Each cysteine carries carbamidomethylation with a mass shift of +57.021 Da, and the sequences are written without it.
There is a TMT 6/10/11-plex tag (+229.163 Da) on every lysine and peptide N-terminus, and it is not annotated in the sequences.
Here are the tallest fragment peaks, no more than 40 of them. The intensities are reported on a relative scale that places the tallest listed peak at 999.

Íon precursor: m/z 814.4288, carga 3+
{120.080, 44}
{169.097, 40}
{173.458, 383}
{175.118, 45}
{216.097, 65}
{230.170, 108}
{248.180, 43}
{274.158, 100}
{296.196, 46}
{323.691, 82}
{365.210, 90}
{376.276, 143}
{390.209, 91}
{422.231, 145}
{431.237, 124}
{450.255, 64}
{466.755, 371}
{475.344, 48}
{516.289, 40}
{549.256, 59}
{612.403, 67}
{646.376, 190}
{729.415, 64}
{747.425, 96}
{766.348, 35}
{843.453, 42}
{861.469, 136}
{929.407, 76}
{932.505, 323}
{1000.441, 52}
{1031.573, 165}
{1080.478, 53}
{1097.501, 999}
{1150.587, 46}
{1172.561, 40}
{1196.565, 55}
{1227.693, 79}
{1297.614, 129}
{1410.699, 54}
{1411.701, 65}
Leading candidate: GYPVTNAVITVPAYFNDSQR, 0.99
PTMs: only the fixed ones | Molecular formula: C108[13C]4H170N27[15N]O33 | Precursor error: +2.3 ppm | Cleavages seen: 14 of 19 | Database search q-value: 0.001 | From protein: Heat shock 70 kDa protein 1A (HSPA1A, P0DMV8) | Position in protein: 136-155 | Measured neutral mass: 2440.265 Da | Termini: one end was not made by the enzyme | Order not shown by the fragments: G1-Y2, P3-V4, F15-D17, S18-Q19
Peak identities: y1 at 175.118, y3 at 390.209, y6 at 766.348, y7 at 929.407, y8 at 1000.441, y9 at 1097.501, y9(2+) at 549.256, y10 at 1196.565, y11 at 1297.614, y12 at 1410.699, b2 at 450.255, b4 at 646.376, b5 at 747.425, b6 at 861.469, b7 at 932.505, b8 at 1031.573, y9-NH3 at 1080.478, b5-H2O at 729.415, b6-H2O at 843.453, b10-H2O at 1227.693, int(PA) at 169.097, int(TN) at 216.097, imm F at 120.080, cleaved tag at 230.170, y12 isotope at 1411.701

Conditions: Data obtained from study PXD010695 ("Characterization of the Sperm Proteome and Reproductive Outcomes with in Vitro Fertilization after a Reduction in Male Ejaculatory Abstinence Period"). Organism of origin: Homo sapiens. The sample: material: sperm from semen; clinical group: normal. Protease: trypsin. Setup: Orbitrap Fusion, HCD.